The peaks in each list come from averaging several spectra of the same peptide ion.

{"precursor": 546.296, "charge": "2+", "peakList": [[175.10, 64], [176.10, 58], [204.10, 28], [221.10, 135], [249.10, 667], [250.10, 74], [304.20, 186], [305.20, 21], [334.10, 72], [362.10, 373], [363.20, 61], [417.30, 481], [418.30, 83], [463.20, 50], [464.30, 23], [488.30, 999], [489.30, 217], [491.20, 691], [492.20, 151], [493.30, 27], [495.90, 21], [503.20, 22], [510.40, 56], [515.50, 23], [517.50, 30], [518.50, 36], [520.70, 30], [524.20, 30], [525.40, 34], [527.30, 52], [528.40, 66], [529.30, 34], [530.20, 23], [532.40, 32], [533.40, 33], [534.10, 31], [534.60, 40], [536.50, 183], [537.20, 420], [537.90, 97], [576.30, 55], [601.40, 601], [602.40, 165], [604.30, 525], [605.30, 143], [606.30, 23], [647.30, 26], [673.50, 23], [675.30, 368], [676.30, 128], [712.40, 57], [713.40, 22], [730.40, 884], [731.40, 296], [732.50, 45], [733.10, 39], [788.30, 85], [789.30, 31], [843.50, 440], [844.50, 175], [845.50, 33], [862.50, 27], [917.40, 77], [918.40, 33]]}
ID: Q(-17.03)HIELALER
Estimated probability: 99%
Other candidates: n/a
Modifications: cyclisation to pyroglutamate on Q1 | Calculated monoisotopic mass: 1090.5771 Da | Backbone bonds with an ion: 7 of 8 | From protein: MICOS complex subunit Mic60 (Immt, Q3KR86) | Residues: 380-388 | Protein's organism: Rattus norvegicus | Order not fixed by the main ion series: Q1-H2
Peak identities: {"y1": 175.10, "y2": 304.20, "y3": 417.30, "y4": 488.30, "y5": 601.40, "y6": 730.40, "y7": 843.50, "b2": 249.10, "b3": 362.10, "b4": 491.20, "b5": 604.30, "b6": 675.30, "b7": 788.30, "b8": 917.40, "y6-18": 712.40, "a2": 221.10, "a3": 334.10, "a4": 463.20, "a5": 576.30, "a6": 647.30, "precursor-18^2": 537.20, "b3 iso1": 363.20, "y3 iso1": 418.30, "y4 iso1": 489.30, "b4 iso1": 492.20, "y5 iso1": 602.40, "b5 iso1": 605.30, "b6 iso1": 676.30, "y6 iso1": 731.40, "b7 iso1": 789.30, "y7 iso1": 844.50, "b8 iso1": 918.40}

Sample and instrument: Sampled organism(s): Rattus norvegicus. Peptides were fragmented with CID. Fragments were measured at unit resolution, so match them within 0.5 m/z.